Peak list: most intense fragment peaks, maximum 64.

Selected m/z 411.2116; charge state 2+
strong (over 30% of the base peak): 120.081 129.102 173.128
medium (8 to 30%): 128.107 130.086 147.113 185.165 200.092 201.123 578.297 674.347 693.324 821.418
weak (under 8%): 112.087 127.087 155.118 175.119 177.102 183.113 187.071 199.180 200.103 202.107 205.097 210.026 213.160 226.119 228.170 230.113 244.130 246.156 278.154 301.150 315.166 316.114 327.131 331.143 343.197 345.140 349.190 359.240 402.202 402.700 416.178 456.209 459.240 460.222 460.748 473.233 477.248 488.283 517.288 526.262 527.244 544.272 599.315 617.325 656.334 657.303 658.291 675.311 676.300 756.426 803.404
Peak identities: 147.113: y1, 278.154: y2, 349.190: y3, 477.248: y4, 578.297: y5, 693.324: y6, 244.130: b2, 473.233: b4, 544.272: b5, 675.311: b6, 129.102: y1-H2O, 130.086: y1-NH3, 459.240: y4-H2O, 460.222: y4-NH3, 676.300: y6-NH3, 226.119: b2-H2O, 456.209: b4-NH3, 526.262: b5-H2O, 527.244: b5-NH3, 657.303: b6-H2O, 658.291: b6-NH3, 402.700: parent-NH3²⁺, 821.418: parent, 301.150: TQA internal, 327.131: DTQ-H2O internal, 331.143: QAM internal, 345.140: DTQ internal, 416.178: DTQA internal
Peptide: KDTQAMK - 0.99
Mods: none; Formula: C33H60N10O12S; Calculated mass: 820.4113 Da; Error: -3.2 ppm; Share of listed intensity explained: 39%; Cleavages seen: 6 of 6; Protein's organism: Homo sapiens; Neutral mass: 820.409 Da

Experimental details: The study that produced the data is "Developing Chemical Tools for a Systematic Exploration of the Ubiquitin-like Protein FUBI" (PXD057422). Sample source (organism): Homo sapiens. The sample: strain: HEK293T; material: cell lysate pulldown; extract: neutravidin affinity pulldown. Protease used: trypsin. Run on Orbitrap Exploris 480. The software merged each recognised isotope cluster into one peak at charge 1.